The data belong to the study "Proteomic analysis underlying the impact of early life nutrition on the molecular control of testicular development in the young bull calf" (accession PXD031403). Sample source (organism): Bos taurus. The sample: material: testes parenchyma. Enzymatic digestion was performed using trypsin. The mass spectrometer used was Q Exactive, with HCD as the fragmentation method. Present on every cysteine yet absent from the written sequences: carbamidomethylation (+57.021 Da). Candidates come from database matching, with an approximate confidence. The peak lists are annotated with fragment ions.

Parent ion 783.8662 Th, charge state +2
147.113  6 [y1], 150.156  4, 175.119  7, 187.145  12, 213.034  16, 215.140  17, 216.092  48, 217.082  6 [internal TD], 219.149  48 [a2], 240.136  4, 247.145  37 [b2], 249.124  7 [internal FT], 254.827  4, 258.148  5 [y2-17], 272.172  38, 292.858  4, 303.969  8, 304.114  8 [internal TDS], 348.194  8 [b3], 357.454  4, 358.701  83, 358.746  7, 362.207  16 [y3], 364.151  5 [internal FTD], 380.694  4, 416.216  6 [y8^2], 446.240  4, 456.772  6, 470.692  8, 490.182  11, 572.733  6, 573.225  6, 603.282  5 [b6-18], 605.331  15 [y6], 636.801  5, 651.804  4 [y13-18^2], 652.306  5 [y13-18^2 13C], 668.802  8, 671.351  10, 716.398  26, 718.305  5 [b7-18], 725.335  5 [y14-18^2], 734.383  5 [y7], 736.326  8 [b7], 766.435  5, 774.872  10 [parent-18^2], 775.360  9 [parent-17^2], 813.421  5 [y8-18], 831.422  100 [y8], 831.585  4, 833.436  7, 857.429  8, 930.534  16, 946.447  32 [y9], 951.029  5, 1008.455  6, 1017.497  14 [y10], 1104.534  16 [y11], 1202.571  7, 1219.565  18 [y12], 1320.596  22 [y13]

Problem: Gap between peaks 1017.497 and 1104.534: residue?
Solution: Observed 87.037, residue mass 87.032, matched to serine (S).

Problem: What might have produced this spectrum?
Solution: VFTDSADPEGSVSQK (confident, 99%)